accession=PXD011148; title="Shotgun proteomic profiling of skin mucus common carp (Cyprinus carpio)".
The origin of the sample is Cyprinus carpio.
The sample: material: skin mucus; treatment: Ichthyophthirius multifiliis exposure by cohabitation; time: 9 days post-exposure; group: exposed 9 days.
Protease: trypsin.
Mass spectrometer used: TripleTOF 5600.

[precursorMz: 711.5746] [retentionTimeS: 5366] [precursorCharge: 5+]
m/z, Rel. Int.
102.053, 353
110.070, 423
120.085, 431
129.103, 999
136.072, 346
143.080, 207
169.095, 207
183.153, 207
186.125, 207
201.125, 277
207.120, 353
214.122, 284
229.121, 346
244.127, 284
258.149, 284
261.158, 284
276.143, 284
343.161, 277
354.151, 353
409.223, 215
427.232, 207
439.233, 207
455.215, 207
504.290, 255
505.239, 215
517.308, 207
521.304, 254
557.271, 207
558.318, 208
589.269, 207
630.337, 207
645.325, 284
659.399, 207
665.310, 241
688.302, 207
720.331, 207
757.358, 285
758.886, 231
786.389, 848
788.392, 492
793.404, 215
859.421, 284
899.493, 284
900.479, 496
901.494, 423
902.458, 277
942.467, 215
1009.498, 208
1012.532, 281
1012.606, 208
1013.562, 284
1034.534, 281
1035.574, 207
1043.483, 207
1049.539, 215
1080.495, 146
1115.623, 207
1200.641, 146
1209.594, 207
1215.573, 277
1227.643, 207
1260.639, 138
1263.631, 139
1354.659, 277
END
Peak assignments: 261.158 [y2], 521.304 [y4], 1115.623 [y9], 558.318 [y9++], 758.886 [y12++], 143.080 [b2], 427.232 [b4], 214.122 [b4++], 786.389 [b7], 1012.532 [b9], 1049.539 [b27+++], 129.103 [y1-H2O], 244.127 [y2-NH3], 504.290 [y4-NH3], 409.223 [b4-H2O], 557.271 [b5-NH3], 343.161 [int. NVE], 102.053 [imm. E], 110.070 [imm. H], 136.072 [imm. Y]
Match: AAQRFPDLLVNVENLDIEHYTKLTDHIFNK 90%
Modifications: none; Molecular formula: C161H249N43O48; Monoisotopic mass: 3552.8365 Da; Precursor error: +0.0 ppm; Share of listed intensity explained: 37%; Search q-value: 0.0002; Precursor neutral mass: 3552.837 Da